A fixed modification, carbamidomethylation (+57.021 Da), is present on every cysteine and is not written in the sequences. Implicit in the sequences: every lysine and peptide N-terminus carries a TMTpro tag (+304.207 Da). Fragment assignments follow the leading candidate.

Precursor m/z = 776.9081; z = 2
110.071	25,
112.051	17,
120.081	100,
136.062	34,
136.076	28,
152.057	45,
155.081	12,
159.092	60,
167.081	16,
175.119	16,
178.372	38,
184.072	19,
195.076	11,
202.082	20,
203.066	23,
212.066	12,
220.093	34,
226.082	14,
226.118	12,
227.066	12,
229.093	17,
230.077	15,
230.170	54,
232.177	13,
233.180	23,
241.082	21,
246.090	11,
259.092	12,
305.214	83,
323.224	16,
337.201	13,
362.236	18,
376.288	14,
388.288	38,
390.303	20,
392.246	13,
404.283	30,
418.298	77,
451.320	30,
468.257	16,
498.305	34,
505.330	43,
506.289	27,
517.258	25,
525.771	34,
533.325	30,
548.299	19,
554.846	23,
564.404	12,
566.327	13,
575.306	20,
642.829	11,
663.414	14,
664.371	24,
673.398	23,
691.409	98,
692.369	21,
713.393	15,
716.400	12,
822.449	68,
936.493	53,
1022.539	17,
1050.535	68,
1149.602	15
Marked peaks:
ion	m/z
imm. W	159.09
y2-H2O	202.08
y2-NH3	203.07
y2	220.09
intact tag	305.21
a1	390.30
b1	418.30
b2	505.33
a3	663.41
b3-H2O	673.40
b3	691.41
b4	822.45
b5	936.49
a6	1022.54
b6	1050.54
b7	1149.60
Proposed sequence: ISWMNNVIASN
Estimated confidence: 99%
PTMs: only the fixed ones | Chemical formula: C62[13C]7H110N16[15N]2O20S | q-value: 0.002 | Protein match: Chymotrypsin-like elastase family member 1 (Cela1, Q91X79) | Protein positions: 256-266 | Taxon: Mus musculus | Order not shown by the fragments: I8-A9, S10-N11

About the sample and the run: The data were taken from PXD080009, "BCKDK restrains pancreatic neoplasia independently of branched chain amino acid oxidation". The biological source of the sample is Mus musculus. Recorded for this sample: material: pancreas tissue; extract: phosphopeptide enrichment (Fe-NTA). Peptides were produced with trypsin as the protease. Fragmentation: HCD; instrument: Orbitrap Fusion Lumos.